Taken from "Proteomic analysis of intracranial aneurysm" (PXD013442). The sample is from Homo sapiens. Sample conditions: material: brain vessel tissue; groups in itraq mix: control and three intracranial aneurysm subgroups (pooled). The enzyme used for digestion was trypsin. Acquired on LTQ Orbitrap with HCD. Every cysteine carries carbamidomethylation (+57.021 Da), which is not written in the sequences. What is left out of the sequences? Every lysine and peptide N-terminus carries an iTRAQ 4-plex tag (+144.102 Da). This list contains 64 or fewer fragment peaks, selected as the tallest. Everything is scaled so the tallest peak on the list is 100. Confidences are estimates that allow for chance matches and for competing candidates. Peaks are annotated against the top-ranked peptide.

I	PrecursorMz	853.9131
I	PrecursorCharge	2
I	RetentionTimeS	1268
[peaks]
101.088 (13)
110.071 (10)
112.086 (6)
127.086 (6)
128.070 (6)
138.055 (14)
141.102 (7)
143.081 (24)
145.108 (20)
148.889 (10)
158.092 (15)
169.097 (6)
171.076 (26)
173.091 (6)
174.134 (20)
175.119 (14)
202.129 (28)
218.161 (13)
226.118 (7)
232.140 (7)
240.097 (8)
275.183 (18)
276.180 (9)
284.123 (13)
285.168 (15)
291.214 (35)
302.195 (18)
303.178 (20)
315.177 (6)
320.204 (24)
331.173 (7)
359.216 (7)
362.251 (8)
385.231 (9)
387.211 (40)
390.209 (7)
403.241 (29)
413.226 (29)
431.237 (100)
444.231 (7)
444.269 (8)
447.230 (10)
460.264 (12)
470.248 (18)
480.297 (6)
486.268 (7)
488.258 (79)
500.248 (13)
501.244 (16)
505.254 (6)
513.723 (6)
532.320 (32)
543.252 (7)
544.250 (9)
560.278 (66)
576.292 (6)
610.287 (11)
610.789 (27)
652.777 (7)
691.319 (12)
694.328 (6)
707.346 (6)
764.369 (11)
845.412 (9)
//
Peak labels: 175.119 [y1 +R]; 232.140 [y2 +G]; 390.209 [y4 +SA]; 447.230 [y5 +G]; 560.278 [y6 +P[+15.9949]]; 707.346 [y7 +F]; 764.369 [y8 +G]; 610.287 [y13^2+]; 202.129 [b1 +G]; 303.178 [b2 +T]; 431.237 [b3 +Q]; 488.258 [b4 +G]; 158.092 [y1-17]; 543.252 [y6-17]; 285.168 [b2-18]; 413.226 [b3-18]; 470.248 [b4-18]; 174.134 [a1]; 275.183 [a2]; 403.241 [a3]; 460.264 [a4]; 143.081 [internal GP[+15.9949]-28]; 171.076 [internal GP[+15.9949]]; 173.091 [internal AT]; 284.123 [internal GP[+15.9949]P[+15.9949]]; 112.086 [immonium R-17]; 145.108 [intact tag]
Rank 1: GTQGP[+15.9949]P[+15.9949]GATGFP[+15.9949]GSAGR
Confidence in the match: more likely than not, 70%
Not ruled out: other (less likely, 30%)